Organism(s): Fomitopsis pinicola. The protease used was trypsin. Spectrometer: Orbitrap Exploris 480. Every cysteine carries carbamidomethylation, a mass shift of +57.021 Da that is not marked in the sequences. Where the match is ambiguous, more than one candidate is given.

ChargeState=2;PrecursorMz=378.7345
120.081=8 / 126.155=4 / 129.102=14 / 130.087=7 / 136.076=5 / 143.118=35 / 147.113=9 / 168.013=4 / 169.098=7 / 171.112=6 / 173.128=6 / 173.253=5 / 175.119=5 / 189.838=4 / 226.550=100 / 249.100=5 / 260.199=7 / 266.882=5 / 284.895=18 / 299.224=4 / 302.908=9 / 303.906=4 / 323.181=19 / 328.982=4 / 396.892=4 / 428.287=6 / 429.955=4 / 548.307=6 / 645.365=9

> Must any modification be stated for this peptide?
No, none to report.

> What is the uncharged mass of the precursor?
Computed: 755.454 Da. Method: (m/z − 1.00728) × 2.

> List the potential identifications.
GLSAPAIK (strong)

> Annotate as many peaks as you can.
a2 143.118, y1-18 129.102, y1 147.113, y1-17 130.087, y2 260.199, y4 428.287, b2 171.112

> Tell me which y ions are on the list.
y1, y2 and y4.

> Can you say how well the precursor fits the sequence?
Referenced to the computed m/z of 378.7343, the error is +0.4 ppm.

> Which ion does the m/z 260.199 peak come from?
m/z 260.199 is y2: the last 2 residues (IK), charge 1+.

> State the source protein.
glutaryl-CoA dehydrogenase (ETF) (FOMPIDRAFT_99347, S8F4J9, Fomitopsis schrenkii), residues 229 to 236.